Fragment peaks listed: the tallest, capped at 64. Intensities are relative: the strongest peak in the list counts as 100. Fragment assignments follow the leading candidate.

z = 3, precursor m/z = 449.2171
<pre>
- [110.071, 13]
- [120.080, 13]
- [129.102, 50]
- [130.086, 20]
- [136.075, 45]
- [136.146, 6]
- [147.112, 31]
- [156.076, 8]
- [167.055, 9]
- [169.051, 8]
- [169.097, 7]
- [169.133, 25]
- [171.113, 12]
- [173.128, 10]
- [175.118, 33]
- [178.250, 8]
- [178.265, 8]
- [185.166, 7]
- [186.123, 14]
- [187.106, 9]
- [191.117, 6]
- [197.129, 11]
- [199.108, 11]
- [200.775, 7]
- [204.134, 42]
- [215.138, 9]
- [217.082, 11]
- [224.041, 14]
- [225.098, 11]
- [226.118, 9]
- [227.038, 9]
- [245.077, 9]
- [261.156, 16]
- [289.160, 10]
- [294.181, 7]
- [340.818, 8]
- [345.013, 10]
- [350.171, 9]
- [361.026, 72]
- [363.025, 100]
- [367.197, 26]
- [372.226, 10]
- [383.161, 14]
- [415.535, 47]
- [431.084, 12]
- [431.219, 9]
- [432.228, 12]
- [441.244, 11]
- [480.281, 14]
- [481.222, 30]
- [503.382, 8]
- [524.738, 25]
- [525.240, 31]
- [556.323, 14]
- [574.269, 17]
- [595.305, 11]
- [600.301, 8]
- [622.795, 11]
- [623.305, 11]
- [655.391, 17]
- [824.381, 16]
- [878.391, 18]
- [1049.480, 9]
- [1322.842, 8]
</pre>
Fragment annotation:
ion	m/z
y1 +K	147.112
y2 +G	204.134
y3 +Y	367.197
y4 +L	480.281
y5 +D	595.305
y7 +ND	824.381
y8 2+ +H	481.222
y9 2+ +S	524.738
y10 2+ +V	574.269
y11 2+ +P	622.795
y11 3+	415.535
b2 +TP	199.108
y1-H2O	129.102
y1-NH3	130.086
y2-H2O	186.123
y2-NH3	187.106
y3-NH3	350.171
a2	171.113
Imm-H	110.071
Imm-Y	136.075
y9 2+ isotope	525.240
Top hit: TPVSHNDDLYGK, probability 99%
Chemical formula: C58H88N16O21
Calculated monoisotopic mass: 1344.6310 Da
Explained intensity: 44%
Cleavages seen: 10 of 11

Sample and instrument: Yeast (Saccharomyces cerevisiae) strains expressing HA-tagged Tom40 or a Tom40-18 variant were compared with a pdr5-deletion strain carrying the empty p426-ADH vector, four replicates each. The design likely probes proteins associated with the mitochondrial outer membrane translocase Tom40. Experimental condition: organism: Saccharomyces cerevisiae. The digestion used trypsin. Peptide fragmentation: HCD.